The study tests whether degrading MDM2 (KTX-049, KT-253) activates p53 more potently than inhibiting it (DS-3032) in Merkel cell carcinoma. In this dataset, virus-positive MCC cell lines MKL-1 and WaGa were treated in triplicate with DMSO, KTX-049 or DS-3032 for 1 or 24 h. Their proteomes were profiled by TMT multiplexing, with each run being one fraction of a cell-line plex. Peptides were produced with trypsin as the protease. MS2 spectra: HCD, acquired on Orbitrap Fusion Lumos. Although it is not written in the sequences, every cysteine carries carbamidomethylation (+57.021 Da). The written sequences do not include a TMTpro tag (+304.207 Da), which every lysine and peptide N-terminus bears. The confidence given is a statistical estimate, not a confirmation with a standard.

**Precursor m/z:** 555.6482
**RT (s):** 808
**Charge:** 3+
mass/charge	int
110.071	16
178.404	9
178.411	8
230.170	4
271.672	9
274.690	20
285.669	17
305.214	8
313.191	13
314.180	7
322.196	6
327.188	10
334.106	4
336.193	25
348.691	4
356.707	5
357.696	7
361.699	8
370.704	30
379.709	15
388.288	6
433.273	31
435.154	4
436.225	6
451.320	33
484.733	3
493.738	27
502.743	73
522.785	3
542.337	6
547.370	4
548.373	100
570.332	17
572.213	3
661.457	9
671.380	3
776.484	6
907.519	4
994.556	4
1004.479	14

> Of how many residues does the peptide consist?
9 residues.

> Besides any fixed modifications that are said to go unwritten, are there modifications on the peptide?
No, none to report.

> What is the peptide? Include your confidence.
QHTSMDLPK - 0.99

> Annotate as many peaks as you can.
y2 548.373
b6^2+ 502.743
y1 451.320
b1 433.273
b4-H2O^2+ 370.704
b6-H2O^2+ 493.738
b3^2+ 336.193
y2^2+ 274.690
b2 570.332
b2^2+ 285.669
H immonium 110.071
b4^2+ 379.709
b6 1004.479
b3-H2O^2+ 327.188
y3 661.457
tag ion 305.214
y4 776.484
a2 542.337
b5-H2O^2+ 436.225
int(TSMD) 435.154
y6 994.556
y5 907.519
int(SMD) 334.106
b3 671.380

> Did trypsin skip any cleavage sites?
No missed sites.